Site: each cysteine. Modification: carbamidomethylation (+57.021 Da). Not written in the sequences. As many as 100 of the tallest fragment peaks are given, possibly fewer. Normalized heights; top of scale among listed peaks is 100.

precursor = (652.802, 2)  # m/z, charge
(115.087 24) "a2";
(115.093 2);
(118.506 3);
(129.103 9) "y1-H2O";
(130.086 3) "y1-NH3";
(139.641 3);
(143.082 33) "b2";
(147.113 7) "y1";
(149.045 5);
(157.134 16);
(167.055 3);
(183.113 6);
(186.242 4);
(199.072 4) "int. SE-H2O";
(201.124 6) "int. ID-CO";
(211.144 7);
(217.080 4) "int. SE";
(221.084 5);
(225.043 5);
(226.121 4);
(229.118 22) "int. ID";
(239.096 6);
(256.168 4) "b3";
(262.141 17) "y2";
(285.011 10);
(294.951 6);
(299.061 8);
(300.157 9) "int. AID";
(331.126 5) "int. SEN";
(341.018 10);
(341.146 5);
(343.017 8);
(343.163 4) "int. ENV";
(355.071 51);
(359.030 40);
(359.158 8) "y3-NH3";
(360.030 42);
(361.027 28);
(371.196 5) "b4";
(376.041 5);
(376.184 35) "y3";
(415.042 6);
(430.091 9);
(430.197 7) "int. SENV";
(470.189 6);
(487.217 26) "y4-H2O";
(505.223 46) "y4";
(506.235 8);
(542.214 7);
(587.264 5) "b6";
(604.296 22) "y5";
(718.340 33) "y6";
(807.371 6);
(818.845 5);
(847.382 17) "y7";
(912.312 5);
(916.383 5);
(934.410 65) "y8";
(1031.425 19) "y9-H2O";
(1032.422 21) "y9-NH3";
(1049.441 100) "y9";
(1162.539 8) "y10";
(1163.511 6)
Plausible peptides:
  AAIDSENVENDK | 0.99
Modified residues: none
Monoisotopic mass: 1303.5892 Da
Source protein: Rab5 GDP/GTP exchange factor (RABGEF1, Q9UJ41)
Location: 468-479
Taxon: Homo sapiens
Observed mass: 1303.589 Da
Order not shown by the fragments: none

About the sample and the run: Biological source: Homo sapiens. These are HCD spectra.